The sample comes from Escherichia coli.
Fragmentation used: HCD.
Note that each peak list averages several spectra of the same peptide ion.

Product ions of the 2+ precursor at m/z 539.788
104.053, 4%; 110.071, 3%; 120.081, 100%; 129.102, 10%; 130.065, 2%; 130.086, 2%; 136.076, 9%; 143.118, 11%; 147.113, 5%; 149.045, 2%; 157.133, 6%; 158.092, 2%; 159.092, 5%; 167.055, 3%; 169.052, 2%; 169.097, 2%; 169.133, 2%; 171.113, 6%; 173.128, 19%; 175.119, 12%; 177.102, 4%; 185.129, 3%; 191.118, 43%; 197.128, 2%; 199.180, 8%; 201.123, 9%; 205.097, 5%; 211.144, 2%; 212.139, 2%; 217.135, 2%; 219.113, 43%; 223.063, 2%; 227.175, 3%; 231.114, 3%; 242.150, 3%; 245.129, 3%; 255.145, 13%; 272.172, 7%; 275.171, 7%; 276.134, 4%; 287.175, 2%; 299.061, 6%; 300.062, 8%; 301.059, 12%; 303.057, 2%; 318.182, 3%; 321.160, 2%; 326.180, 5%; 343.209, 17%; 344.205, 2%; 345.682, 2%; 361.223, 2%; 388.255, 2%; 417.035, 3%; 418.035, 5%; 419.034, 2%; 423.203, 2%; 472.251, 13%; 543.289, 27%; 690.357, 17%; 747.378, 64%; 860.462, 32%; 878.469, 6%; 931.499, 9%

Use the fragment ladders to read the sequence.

Precursor neutral mass is 1077.561 Da (m/z 539.788, charge state 2+).

y series from the C-terminal end, starting value H2O + H+ (19.018):
y1 175.119: +156.101 = R
y2 272.172: +97.053 = P
y3 343.209: +71.037 = A
y4 472.251: +129.042 = E
y5 543.289: +71.038 = A
y6 690.357: +147.068 = F
y7 747.378: +57.021 = G
y8 860.462: +113.084 = L/I
y9 931.499: +71.037 = A
Going from the last y ion to the whole peptide (MH+): 147.07 = F

It matches FALGFAEAPR, which is 1077.561 Da by calculation. The mass differences alone cannot distinguish L from I.

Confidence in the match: 99%
Marked peaks: 120.081: imm F, 143.118: int. LG-CO, 157.133: int. AL-CO, 158.092: y1-NH3, 169.097: int. AP, 171.113: int. LG, 175.119: y1, 177.102: int. GF-CO, 185.129: int. AL, 191.118: a2, 205.097: int. GF, 219.113: b2, 242.150: int. ALG, 255.145: y2-NH3, 272.172: y2, 276.134: int. GFA, 318.182: int. LGF, 326.180: y3-NH3, 343.209: y3, 345.682: y6^2+, 472.251: y4, 543.289: y5, 690.357: y6, 747.378: y7, 860.462: y8, 931.499: y9